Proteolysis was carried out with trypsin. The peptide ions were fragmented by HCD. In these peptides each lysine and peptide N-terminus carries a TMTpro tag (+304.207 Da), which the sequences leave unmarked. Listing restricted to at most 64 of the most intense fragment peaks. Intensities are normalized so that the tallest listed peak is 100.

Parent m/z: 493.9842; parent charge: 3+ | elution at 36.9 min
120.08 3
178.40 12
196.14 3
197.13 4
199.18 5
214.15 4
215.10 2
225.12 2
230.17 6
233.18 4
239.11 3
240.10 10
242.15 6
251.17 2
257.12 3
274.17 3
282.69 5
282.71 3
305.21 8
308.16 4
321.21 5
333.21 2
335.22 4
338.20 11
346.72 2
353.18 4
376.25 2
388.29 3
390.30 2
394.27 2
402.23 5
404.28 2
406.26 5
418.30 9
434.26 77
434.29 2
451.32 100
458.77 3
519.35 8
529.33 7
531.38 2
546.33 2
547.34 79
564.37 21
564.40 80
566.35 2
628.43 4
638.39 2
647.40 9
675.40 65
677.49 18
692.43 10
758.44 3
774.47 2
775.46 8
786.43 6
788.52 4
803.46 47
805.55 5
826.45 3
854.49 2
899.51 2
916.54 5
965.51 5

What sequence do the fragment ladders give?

Precursor (3+) at m/z 493.9842: neutral mass 1478.931 Da.

The y-ion series, read from the C-terminus, with a start of 19.018 (water plus a proton):
y1 451.32: +432.30 = K(+304.21)
y2 564.40: +113.08 = L/I
y3 677.49: +113.09 = L/I
y4 805.55: +128.06 = Q
Remainder from the last y ion to MH+: 674.39 = a stretch that the mass alone does not identify

With a proton (1.007) as the starting point, the b ladder from the N-terminus reads:
b1 434.26: +433.25 = E with the terminal +304.21
b2 547.34: +113.08 = L/I
b3 675.40: +128.06 = Q
b4 803.46: +128.06 = Q
b5 916.54: +113.08 = L/I
MH+ minus water minus the last b ion: 545.39 = maybe K(+304.21) + L/I; order not shown

Peptide: ELQQLIK | calculated mass: 1478.932 Da. The steps do not tell L from I, so the letters chosen there are not shown by the ladders.

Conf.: confident
Annotation: 214.15 = int LQ-CO; 242.15 = int LQ; 257.12 = int QQ; 282.71 = y2²⁺; 305.21 = intact tag; 406.26 = a1; 434.26 = b1; 434.29 = y1-NH3; 451.32 = y1; 519.35 = a2; 529.33 = b2-H2O; 547.34 = b2; 564.40 = y2; 647.40 = a3; 675.40 = b3; 677.49 = y3; 775.46 = a4; 786.43 = b4-NH3; 788.52 = y4-NH3; 803.46 = b4; 805.55 = y4; 899.51 = b5-NH3; 916.54 = b5